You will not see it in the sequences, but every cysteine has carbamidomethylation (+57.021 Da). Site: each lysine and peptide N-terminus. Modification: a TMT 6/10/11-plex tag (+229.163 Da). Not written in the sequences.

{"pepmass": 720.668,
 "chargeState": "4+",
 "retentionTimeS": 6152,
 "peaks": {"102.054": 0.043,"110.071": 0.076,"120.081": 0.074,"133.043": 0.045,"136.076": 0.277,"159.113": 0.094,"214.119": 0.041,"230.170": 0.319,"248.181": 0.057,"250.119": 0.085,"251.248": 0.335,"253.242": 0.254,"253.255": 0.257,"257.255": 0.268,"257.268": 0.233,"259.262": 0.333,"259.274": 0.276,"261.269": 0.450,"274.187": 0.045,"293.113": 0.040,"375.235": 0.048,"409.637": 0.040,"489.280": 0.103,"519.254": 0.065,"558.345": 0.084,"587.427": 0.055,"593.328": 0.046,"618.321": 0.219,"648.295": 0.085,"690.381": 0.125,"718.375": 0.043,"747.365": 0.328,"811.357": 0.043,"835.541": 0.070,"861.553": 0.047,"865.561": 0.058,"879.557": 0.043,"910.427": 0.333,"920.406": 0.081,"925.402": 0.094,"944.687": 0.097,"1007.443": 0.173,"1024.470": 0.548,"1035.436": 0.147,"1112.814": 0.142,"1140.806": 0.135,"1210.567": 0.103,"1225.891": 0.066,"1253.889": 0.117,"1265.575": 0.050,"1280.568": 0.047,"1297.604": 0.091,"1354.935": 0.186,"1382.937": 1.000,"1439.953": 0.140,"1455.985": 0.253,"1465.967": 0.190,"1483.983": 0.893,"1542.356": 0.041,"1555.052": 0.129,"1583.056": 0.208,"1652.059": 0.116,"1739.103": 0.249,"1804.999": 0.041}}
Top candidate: KKPVLETVSSVNYEENTRV
Confidence in the match: very strong
PTMs: only the fixed ones; Molecular formula: C119[13C]12H218N29[15N]3O39; Explained intensity: 62%; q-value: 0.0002; Protein: Solute carrier family 23 (Nucleobase transporter), member 1/2 (MGAL_10B022812, A0A8B6EG67); Location: 606-624; Taxon: Mytilus galloprovincialis; Measured neutral mass: 2878.643 Da; Residues the ladder does not order: P3-V4, S10-V11, R18-V19
Fragment assignments:
102.054 imm. E
136.076 imm. Y
214.119 VN internal
230.170 tag ion
274.187 y2
293.113 YE internal
375.235 y3
489.280 y4
587.427 b1
618.321 y5
747.365 y6
835.541 b9^2
910.427 y7
944.687 b2
1007.443 y8-17
1024.470 y8
1112.814 a4
1140.806 b4
1210.567 y10
1225.891 a5
1253.889 b5
1280.568 y11-17
1297.604 y11
1354.935 a6
1382.937 b6
1455.985 a7
1465.967 b7-18
1483.983 b7
1555.052 a8
1583.056 b8
1652.059 b9-18
1739.103 b10-18

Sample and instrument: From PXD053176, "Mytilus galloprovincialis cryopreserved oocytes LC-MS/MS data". The sample was sourced from Mytilus galloprovincialis. Protein extraction, acetone precipitation, TCEP reduction, iodoacetamide alkylation, trypsin digestion, TMT10plex labelling, multiplexing and pre-fractionation into 8 fractions; LC-ESI-MS/MS on an LTQ Orbitrap Elite. The sample: material: oocytes; multiplexed conditions: seawater control, DMSO 1.5 M, ethylene glycol 1.5 M, each cryoprotectant with flash freezing or monitored slow freezing; fraction: 6. Cleavage enzyme: trypsin. Note that the instrument was LTQ Orbitrap Elite.